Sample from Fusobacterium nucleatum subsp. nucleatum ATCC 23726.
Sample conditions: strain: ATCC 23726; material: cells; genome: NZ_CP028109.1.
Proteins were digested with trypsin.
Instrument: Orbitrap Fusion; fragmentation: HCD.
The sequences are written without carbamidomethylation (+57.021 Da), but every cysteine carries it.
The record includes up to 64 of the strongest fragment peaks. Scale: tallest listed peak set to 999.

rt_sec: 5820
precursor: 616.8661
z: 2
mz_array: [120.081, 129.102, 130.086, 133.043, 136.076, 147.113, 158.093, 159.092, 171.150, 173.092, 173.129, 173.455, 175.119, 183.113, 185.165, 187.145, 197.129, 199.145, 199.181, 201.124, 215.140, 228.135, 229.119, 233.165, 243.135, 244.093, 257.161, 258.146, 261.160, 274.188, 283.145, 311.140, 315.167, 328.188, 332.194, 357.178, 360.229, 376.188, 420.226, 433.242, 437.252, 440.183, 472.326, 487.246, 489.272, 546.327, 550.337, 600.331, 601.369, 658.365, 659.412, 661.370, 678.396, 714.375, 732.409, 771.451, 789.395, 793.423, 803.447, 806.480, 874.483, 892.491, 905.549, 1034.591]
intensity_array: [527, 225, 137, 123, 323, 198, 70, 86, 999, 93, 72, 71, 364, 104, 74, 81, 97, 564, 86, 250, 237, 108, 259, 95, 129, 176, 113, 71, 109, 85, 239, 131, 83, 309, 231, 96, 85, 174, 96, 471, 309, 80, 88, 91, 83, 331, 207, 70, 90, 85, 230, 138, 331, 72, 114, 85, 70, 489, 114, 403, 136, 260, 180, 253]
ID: VVEVFLLTGQK, almost certain
PTMs: none; Elemental formula: C58H97N13O16; Precursor error: +0.0 ppm; Explained intensity: 56%; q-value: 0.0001; Taxon: Fusobacterium nucleatum; Neutral mass: 1231.718 Da; Residues the ladder does not order: G9-Q10
Ions assigned: 147.113 y_1 | 332.194 y_3 | 433.242 y_4 | 546.327 y_5 | 659.412 y_6 | 806.480 y_7 | 905.549 y_8 | 1034.591 y_9 | 199.145 b_2 | 328.188 b_3 | 129.102 y_1-H2O | 130.086 y_1-NH3 | 257.161 y_2-H2O | 258.146 y_2-NH3 | 315.167 y_3-NH3 | 171.150 a_2 | 187.145 internal LT-CO | 197.129 internal LT-H2O | 201.124 internal VE-CO | 215.140 internal LT | 229.119 internal VE | 233.165 internal FL-CO | 261.160 internal FL | 360.229 internal VFL | 376.188 internal EVF | 489.272 internal EVFL | 120.081 imm F
Likely co-fragmented peptide: RAVCLNSATAAMELALR/3 at m/z 616.33, with 175.119 y_1 | 472.326 y_4 | 487.246 b_4 | 600.331 b_5 | 601.369 y_5 | 714.375 b_6 | 732.409 y_6 | 803.447 y_7 | 874.483 y_8